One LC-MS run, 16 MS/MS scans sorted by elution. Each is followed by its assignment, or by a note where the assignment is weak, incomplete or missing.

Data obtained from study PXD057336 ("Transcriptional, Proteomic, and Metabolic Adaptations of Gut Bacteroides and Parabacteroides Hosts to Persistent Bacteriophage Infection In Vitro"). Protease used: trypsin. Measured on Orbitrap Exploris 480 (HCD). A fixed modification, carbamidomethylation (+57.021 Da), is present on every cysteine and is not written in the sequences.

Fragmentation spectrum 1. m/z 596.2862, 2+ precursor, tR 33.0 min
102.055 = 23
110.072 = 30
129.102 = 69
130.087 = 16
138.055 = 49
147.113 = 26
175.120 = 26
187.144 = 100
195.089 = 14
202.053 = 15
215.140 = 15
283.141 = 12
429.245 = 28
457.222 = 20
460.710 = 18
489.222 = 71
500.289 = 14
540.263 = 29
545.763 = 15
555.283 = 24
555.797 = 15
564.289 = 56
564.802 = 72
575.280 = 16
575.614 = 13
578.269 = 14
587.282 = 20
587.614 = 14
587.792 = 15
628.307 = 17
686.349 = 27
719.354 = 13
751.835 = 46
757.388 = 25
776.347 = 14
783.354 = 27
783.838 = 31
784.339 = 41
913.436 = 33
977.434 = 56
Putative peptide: TIGHSM[+15.9949]LSSDK
Assignment confidence: high, 99%
Modifications: oxidation on M6; Residues the ladder does not order: S5-D10
Peaks accounted for:
187.144  a(2)
489.222  y(9) 2+
129.102  y(1)-H2O
564.289  prec-CH4SO 2+
977.434  y(9)
913.436  y(9)-CH4SO
110.072  immonium H
783.354  y(7)
147.113  y(1)
457.222  y(9)-CH4SO 2+
587.282  prec-H2O 2+
460.710  y(8) 2+
130.087  y(1)-NH3
545.763  y(10) 2+
215.140  b(2)
719.354  y(7)-CH4SO

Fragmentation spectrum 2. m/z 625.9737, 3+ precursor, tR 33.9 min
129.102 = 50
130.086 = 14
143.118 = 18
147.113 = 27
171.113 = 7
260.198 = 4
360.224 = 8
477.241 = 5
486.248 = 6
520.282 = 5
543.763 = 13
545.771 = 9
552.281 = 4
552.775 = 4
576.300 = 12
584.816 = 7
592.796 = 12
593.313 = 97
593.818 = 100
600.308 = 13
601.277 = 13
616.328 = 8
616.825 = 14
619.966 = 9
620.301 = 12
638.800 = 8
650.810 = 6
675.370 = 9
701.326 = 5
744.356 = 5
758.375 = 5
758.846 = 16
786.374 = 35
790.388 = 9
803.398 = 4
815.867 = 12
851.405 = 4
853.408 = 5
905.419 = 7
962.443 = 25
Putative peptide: AVTRGDGEKGDDVTDNVK
Assignment confidence: high, 99%
Modifications: none; Residues the ladder does not order: A1-V2, T3-D6, G7-E8
Peaks accounted for:
129.102  y(1)-H2O
786.374  b(8)
147.113  y(1)
962.443  y(9)
143.118  a(2)
758.846  b(15) 2+
130.086  y(1)-NH3
601.277  b(12) 2+
543.763  b(11) 2+
600.308  b(6)
815.867  b(16) 2+
576.300  y(5)
620.301  prec-NH3 3+
790.388  y(7)
545.771  y(10) 2+
619.966  prec-H2O 3+
675.370  y(6)
360.224  y(3)
638.800  y(12) 2+
905.419  y(8)
171.113  b(2)
650.810  b(13) 2+
486.248  b(10) 2+
758.375  a(8)
853.408  y(16) 2+
701.326  b(14) 2+
477.241  b(10)-H2O 2+

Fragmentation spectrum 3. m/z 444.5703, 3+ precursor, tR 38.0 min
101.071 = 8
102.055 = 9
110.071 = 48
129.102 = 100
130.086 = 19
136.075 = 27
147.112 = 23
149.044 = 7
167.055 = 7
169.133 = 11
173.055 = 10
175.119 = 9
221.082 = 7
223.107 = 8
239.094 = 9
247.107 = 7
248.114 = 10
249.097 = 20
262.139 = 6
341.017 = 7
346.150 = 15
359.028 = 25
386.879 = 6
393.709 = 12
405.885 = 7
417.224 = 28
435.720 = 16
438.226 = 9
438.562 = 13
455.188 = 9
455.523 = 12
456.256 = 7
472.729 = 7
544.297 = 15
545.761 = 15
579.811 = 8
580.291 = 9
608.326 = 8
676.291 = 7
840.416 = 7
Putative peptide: LKSYDHNLVDK
Assignment confidence: fairly high, 90%
Modifications: none; Residues the ladder does not order: L1-K2, S3-Y4, D5-V9
Peaks accounted for:
129.102  y(1)-H2O
110.071  immonium H
136.075  immonium Y
147.112  y(1)
130.086  y(1)-NH3
545.761  y(9) 2+
438.562  prec-H2O 3+
840.416  y(7)
262.139  y(2)

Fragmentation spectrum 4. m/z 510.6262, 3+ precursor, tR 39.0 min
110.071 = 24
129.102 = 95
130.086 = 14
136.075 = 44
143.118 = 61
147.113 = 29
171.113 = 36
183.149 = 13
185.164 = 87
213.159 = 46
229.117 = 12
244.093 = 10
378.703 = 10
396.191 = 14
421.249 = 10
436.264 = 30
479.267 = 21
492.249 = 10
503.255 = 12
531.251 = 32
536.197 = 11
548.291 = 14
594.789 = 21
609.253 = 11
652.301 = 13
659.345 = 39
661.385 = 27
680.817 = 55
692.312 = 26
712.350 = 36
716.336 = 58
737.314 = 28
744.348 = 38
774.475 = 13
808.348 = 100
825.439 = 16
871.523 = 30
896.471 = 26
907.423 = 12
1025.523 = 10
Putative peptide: RGTSEKPIINVSTK
Assignment confidence: fairly high, 90%
Modifications: none; Residues the ladder does not order: R1-E5, I9-T13
Peaks accounted for:
129.102  y(1)-H2O
659.345  b(6)
531.251  b(5)
871.523  y(8)
436.264  y(8) 2+
147.113  y(1)
661.385  y(6)
130.086  y(1)-NH3
774.475  y(7)
503.255  a(5)
378.703  b(7) 2+
Looks chimeric with: LVAGAADM[+15.9949]EK [z=2] - b(2) 213.159, y(5) 609.253, y(7) 737.314, y(8) 808.348, y(9) 907.423

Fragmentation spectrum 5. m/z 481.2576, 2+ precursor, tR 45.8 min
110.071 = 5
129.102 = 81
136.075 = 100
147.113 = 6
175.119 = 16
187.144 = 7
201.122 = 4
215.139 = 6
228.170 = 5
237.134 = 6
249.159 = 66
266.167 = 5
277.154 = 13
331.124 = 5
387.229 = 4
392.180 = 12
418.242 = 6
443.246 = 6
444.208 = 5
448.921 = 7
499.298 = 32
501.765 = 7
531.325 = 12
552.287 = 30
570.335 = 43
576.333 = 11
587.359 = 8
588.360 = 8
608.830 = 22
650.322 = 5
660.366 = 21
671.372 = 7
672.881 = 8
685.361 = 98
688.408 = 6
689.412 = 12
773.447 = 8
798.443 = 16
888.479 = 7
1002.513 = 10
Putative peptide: YLDAPVQR
Assignment confidence: high, 99%
Modifications: none; Residues the ladder does not order: P5-Q7
Peaks accounted for:
136.075  immonium Y
685.361  y(6)
249.159  a(2)
570.335  y(5)
499.298  y(4)
175.119  y(1)
798.443  y(7)
277.154  b(2)
392.180  b(3)
Looks chimeric with: VKITNDIELKDR [z=3] - b(2) 228.170, y(3) 418.242, y(4) 531.325, y(5) 660.366, b(6) 671.372, y(6) 773.447, y(7) 888.479, y(8) 1002.513

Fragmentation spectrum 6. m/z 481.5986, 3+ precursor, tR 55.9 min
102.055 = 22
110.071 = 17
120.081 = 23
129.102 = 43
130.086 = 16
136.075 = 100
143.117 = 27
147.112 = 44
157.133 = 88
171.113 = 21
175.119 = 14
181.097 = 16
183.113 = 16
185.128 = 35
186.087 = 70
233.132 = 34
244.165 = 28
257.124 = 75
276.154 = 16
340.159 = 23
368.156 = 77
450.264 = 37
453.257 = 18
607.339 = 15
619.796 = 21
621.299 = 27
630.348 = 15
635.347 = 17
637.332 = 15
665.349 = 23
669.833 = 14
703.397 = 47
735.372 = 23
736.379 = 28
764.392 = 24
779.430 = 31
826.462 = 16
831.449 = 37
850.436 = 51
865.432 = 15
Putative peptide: IGLDNVNAELKEK
Assignment confidence: fairly high, 90%
Modifications: none; Residues the ladder does not order: L3-V6, N7-K11
Peaks accounted for:
147.112  y(1)
129.102  y(1)-H2O
831.449  y(7)
143.117  a(2)
665.349  y(12) 2+
102.055  immonium E
171.113  b(2)
130.086  y(1)-NH3
276.154  y(2)

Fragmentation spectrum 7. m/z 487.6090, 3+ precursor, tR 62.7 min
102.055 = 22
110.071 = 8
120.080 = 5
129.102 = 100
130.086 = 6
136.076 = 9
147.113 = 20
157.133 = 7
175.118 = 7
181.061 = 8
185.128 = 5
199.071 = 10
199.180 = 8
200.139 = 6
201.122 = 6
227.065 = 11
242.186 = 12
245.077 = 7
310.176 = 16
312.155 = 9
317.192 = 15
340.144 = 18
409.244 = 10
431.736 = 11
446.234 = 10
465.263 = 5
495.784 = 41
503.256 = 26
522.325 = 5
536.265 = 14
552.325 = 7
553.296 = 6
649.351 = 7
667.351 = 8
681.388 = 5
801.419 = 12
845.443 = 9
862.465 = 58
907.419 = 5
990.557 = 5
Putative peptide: EDIIKPENLVYK
Assignment confidence: fairly high, 90%
Modifications: none; Residues the ladder does not order: E1-D2, P6-N8
Peaks accounted for:
129.102  y(1)-H2O
862.465  y(7)
495.784  y(8) 2+
102.055  a(1)
147.113  y(1)
310.176  y(2)
242.186  internal IK
227.065  b(2)-H2O
431.736  y(7) 2+
409.244  y(3)
136.076  immonium Y
845.443  y(7)-NH3
552.325  y(9) 2+
245.077  b(2)
130.086  y(1)-NH3
553.296  internal PENLV
990.557  y(8)
522.325  y(4)
Looks chimeric with: AMHPVLEELKGQIGEAAR [z=4] - y(1) 175.118, y(3) 317.192, b(3) 340.144, y(4) 446.234, y(5) 503.256, b(5) 536.265, b(6) 649.351, y(8) 801.419

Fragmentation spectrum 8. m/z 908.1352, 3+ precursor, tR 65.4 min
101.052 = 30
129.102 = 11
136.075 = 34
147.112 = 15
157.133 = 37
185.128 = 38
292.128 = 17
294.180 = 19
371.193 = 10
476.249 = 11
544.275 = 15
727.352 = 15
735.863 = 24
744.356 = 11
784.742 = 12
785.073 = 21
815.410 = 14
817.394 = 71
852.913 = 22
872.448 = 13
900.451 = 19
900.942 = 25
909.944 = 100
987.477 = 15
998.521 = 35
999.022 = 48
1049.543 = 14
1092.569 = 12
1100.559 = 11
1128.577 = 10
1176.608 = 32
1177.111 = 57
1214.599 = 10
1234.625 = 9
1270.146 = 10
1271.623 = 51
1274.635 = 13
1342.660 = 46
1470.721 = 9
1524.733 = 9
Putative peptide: ALADPASTPATFGRPGHINPLYAQEK
Assignment confidence: low, 60%
Could also be: another sequence or form, low, 40%
Peaks accounted for:
1177.111  y(22) 2+ M+1
999.022  y(18) 2+ M+1
185.128  b(2)
157.133  a(2)
998.521  y(18) 2+
136.075  immonium Y
1176.608  y(22) 2+
727.352  b(8)
147.112  y(1)
815.410  b(17)-H2O 2+
872.448  b(18)-NH3 2+
1092.569  y(20) 2+
476.249  internal LYAQ
129.102  y(1)-H2O
371.193  b(4)

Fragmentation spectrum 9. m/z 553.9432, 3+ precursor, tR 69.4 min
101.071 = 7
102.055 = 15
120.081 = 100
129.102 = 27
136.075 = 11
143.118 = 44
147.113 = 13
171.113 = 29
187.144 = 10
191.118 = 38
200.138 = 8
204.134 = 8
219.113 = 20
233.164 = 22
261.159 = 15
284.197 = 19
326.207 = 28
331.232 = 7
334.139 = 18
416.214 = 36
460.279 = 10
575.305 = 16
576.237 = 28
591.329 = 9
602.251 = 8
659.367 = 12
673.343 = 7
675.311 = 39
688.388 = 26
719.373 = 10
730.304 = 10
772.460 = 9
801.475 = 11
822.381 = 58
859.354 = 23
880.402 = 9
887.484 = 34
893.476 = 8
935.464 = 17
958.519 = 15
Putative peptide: DNRTDQELLDEALK
Assignment confidence: fairly high, 90%
Modifications: none; Residues the ladder does not order: D1-D5, A12-L13
Peaks accounted for:
129.102  y(1)-H2O
688.388  y(6)
859.354  b(7)
575.305  y(5)
102.055  immonium E
147.113  y(1)
801.475  y(7)
460.279  y(4)
730.304  b(6)
602.251  b(5)
101.071  immonium Q
331.232  y(3)

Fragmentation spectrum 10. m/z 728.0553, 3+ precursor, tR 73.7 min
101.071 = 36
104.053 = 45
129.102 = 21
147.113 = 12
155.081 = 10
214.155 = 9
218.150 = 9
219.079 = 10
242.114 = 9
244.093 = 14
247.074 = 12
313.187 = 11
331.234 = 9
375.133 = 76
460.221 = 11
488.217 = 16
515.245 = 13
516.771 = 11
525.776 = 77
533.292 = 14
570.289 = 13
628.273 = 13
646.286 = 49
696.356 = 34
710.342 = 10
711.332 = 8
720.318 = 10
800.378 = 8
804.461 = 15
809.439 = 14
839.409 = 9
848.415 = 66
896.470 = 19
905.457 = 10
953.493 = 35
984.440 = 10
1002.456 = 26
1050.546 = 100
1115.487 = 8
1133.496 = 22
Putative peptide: MSIDQPLNLQISGEGKPNIK
Assignment confidence: low, 60%
Could also be: another sequence or form, low, 40%
Peaks accounted for:
104.053  immonium M
101.071  immonium Q
129.102  y(1)-H2O
804.461  y(15) 2+
147.113  y(1)
219.079  b(2)
Looks chimeric with: MDQIPSKDSMPGSLYSDLAK [z=3] - y(2) 218.150, b(2) 247.074, y(3) 331.234, b(3) 375.133, b(4) 488.217, y(5) 533.292, y(6) 696.356, y(7) 809.439, y(8) 896.470, y(9) 953.493, b(9) 1002.456, y(10) 1050.546, b(10) 1133.496

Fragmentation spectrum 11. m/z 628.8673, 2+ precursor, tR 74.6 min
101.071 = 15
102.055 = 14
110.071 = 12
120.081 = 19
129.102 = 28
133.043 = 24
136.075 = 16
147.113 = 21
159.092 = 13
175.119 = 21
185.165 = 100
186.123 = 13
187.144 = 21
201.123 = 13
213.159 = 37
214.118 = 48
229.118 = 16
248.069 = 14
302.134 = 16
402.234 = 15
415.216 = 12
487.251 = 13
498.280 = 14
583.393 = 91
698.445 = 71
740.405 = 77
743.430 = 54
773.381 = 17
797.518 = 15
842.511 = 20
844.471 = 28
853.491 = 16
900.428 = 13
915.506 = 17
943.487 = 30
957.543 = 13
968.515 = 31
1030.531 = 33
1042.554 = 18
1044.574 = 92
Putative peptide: VISCVPLIVEK
Assignment confidence: high, 99%
Modifications: only the fixed ones; Residues the ladder does not order: V1-I2, P6-E10
Peaks accounted for:
185.165  a(2)
1044.574  y(9)
698.445  y(6)
213.159  b(2)
129.102  y(1)-H2O
133.043  immonium C(cam)
147.113  y(1)
797.518  y(7)
102.055  immonium E
957.543  y(8)
Looks chimeric with: RNNIEIIDATCPVVLR [z=3] - y(1) 175.119, b(4) 498.280, y(5) 583.393, b(6) 740.405, y(7) 844.471, b(7) 853.491, y(8) 915.506, b(8) 968.515, y(9) 1030.531

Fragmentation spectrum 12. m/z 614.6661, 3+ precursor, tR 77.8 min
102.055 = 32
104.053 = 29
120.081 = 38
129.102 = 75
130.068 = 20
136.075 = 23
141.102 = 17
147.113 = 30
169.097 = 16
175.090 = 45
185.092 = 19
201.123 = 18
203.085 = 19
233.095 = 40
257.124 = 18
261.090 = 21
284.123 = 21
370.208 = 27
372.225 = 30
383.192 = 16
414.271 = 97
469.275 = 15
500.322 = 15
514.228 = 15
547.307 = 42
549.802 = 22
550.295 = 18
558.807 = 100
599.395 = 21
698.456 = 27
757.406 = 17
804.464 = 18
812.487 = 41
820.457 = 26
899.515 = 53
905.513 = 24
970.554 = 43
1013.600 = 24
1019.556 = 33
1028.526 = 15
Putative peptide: MAPADVMLSEVVVKPQK
Assignment confidence: fairly high, 90%
Modifications: none; Residues the ladder does not order: M1-A2, P3-L8, S9-V11, P15-Q16
Peaks accounted for:
129.102  y(1)-H2O
175.090  a(2)
547.307  y(15) 3+
102.055  immonium E
147.113  y(1)
372.225  y(3)
104.053  immonium M
698.456  y(6)
820.457  y(15) 2+
1013.600  y(9)
284.123  internal PAD
599.395  y(5)
203.085  b(2)
383.192  internal PADV
500.322  y(4)

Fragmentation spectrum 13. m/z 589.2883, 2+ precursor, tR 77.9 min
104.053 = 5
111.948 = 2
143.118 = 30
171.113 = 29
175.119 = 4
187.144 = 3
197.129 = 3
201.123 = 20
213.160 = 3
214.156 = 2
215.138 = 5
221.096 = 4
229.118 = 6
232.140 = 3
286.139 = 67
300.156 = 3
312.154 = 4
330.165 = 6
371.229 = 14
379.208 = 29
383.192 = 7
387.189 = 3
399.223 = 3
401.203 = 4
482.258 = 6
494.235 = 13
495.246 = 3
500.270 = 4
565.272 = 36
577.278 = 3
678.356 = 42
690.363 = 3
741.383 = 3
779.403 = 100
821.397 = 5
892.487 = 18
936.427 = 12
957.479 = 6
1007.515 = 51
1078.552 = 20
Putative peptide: AGLDMLRAEMA
Assignment confidence: fairly high, 90%
Modifications: none; Residues the ladder does not order: A1-L3, A8-E9, M10-A11
Peaks accounted for:
379.208  b(7) 2+
936.427  y(8)
957.479  b(9)
104.053  immonium M
821.397  y(7)
221.096  y(2)
690.363  y(6)
577.278  y(5)
214.156  a(3)

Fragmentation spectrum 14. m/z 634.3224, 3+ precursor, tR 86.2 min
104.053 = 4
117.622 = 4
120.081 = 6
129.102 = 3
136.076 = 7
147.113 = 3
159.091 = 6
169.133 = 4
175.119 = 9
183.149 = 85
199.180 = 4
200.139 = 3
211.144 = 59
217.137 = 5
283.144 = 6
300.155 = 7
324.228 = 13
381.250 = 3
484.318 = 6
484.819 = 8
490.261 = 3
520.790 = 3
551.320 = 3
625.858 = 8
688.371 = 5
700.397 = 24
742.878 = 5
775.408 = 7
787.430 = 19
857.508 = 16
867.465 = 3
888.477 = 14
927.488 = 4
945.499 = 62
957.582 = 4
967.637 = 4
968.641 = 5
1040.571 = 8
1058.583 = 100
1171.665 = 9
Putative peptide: LMTAPPLSEWSGQTLNR
Assignment confidence: fairly high, 90%
Modifications: none; Residues the ladder does not order: L1-A4, P5-W10, G12-N16
Peaks accounted for:
175.119  y(1)
775.408  y(7)
159.091  immonium W
688.371  y(6)
742.878  y(13) 2+
217.137  a(2)
104.053  immonium M

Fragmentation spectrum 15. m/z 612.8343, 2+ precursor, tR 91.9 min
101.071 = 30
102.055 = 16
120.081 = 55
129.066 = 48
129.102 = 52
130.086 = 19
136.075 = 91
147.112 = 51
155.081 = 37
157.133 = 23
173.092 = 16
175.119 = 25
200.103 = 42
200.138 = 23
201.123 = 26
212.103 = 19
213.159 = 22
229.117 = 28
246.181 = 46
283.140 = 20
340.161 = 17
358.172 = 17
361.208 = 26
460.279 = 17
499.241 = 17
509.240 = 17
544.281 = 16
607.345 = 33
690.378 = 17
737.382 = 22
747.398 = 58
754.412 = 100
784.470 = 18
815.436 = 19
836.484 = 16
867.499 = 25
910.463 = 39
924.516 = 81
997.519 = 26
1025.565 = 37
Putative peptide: AGATGIFFVDVK
Assignment confidence: high, 99%
Modifications: none; Residues the ladder does not order: A1-G2
Peaks accounted for:
754.412  y(6)
924.516  y(8)
120.081  immonium F
129.102  y(1)-H2O
147.112  y(1)
129.066  b(2)
246.181  y(2)
200.103  b(3)
1025.565  y(9)
155.081  internal AT-H2O
607.345  y(5)
101.071  a(2)
361.208  y(3)
867.499  y(7)
737.382  y(6)-NH3
283.140  b(4)-H2O
130.086  y(1)-NH3
358.172  b(5)
509.240  internal FFVD
460.279  y(4)
340.161  b(5)-H2O
173.092  internal AT
Looks chimeric with: M[+15.9949]LSPVLSALYGSSLQQK [z=3] - b(5) 544.281, y(6) 690.378, y(7) 747.398, b(8) 815.436, y(8) 910.463

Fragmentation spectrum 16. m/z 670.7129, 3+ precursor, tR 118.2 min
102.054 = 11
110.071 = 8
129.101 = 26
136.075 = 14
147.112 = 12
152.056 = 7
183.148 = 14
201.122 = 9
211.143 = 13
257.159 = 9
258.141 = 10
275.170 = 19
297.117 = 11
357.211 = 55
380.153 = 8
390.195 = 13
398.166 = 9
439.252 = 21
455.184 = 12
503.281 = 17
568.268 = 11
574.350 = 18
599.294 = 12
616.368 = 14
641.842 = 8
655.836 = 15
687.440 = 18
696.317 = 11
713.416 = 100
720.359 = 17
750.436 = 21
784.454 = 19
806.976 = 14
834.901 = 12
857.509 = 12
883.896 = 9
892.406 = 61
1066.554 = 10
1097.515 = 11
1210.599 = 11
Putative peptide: [-17.0265]-QGQTLDEVKDLLLGELKK
Assignment confidence: fairly high, 90%
Modifications: cyclisation to pyroglutamate on the N-terminus; Residues the ladder does not order: Q1-Q3, D6-D10, G14-K17
Peaks accounted for:
357.211  internal EVK
129.101  y(1)-H2O
750.436  y(13) 2+
687.440  y(6)
574.350  y(5)
806.976  y(14) 2+
857.509  y(15) 2+
147.112  y(1)
1210.599  b(11)
102.054  immonium E
1097.515  b(10)
297.117  b(3)
398.166  b(4)
380.153  b(4)-H2O
Looks chimeric with: TSHEIQKIEMLENDDLAPLIDQK [z=4] - y(2) 275.170, y(3) 390.195, y(4) 503.281, b(5) 568.268, y(5) 616.368, y(6) 713.416, y(7) 784.454, b(9) 1066.554